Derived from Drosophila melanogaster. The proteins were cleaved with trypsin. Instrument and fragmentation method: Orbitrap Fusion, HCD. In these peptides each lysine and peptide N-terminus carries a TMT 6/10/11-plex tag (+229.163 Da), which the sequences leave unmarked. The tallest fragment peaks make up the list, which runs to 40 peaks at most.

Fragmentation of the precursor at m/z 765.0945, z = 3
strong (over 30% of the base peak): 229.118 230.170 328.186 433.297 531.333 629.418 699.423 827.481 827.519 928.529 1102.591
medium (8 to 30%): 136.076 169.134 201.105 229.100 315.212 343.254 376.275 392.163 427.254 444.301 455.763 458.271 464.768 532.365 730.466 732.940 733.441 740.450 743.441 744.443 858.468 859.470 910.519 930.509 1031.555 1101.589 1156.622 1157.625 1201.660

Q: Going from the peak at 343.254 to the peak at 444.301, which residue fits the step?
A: That is a gap of 101.047, so it matches threonine (T) (residue mass 101.048).

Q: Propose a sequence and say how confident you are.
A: LTSPAQTPMYFPTPVGK
Confidence: secure
Lower-ranked matches: n/a

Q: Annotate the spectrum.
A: 136.076 imm. Y, 201.105 int(PM-CO), 229.100 int(PM), 230.170 tag ion, 315.212 y4(2+), 343.254 b1, 376.275 y1, 392.163 int(PMY), 433.297 y2, 444.301 b2, 531.333 b3, 532.365 y3, 629.418 y4, 699.423 b5, 730.466 y5, 827.481 b6, 827.519 y6, 910.519 b7-H2O, 928.529 b7, 1156.622 b9, 1157.625 b9 iso1

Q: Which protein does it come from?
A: FI16632p1 (CG32225-RA, H0RNE8), residues 185 to 201 (not unique: other genes encoding it, 2).